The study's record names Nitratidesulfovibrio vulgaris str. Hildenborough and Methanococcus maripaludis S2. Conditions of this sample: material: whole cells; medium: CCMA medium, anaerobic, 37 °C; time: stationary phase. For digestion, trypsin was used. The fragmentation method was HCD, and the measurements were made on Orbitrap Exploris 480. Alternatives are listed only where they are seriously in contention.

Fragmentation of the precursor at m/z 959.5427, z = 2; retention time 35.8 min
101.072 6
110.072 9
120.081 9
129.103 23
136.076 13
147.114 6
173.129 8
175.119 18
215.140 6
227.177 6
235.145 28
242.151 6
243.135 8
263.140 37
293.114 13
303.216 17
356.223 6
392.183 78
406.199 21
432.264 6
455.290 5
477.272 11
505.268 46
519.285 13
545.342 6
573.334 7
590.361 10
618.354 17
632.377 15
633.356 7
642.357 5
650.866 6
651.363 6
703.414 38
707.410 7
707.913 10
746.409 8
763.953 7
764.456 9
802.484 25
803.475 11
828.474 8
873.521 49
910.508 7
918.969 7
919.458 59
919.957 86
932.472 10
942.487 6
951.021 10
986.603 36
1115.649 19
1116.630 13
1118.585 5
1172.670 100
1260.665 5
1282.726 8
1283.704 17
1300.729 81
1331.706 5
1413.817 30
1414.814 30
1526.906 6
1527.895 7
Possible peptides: {"VYELLQGEIAVASLEKR": "99%"}
Chemical formula: C86H144N22O27
Calculated monoisotopic mass: 1917.0571 Da
Share of listed intensity explained: 76%
From protein: Lon protease (lon, Q72CE6)
Protein's organism: Nitratidesulfovibrio vulgaris
Neutral mass: 1917.071 Da
Peak assignments: 101.072 = Q immonium; 136.076 = Y immonium; 175.119 = y1; 215.140 = int EL-CO; 227.177 = int LL; 235.145 = a2; 242.151 = int LQ; 243.135 = int EL; 263.140 = b2; 293.114 = int YE; 303.216 = y2; 356.223 = int ELL; 392.183 = b3; 406.199 = int YEL; 477.272 = a4; 505.268 = b4; 519.285 = int YELL; 545.342 = y4; 590.361 = a5; 618.354 = b5; 632.377 = y5; 642.357 = y12-NH3++; 650.866 = y12++; 651.363 = y12++ isotope; 703.414 = y6; 707.410 = y13++; 707.913 = y13++ isotope; 746.409 = b6; 763.953 = y14++; 764.456 = y14++ isotope; 802.484 = y7; 828.474 = y15++; 873.521 = y8; 932.472 = b8; 951.021 = parent-NH3++; 986.603 = y9; 1115.649 = y10; 1172.670 = y11; 1282.726 = y12-H2O; 1283.704 = y12-NH3; 1300.729 = y12; 1413.817 = y13; 1414.814 = y13 isotope; 1526.906 = y14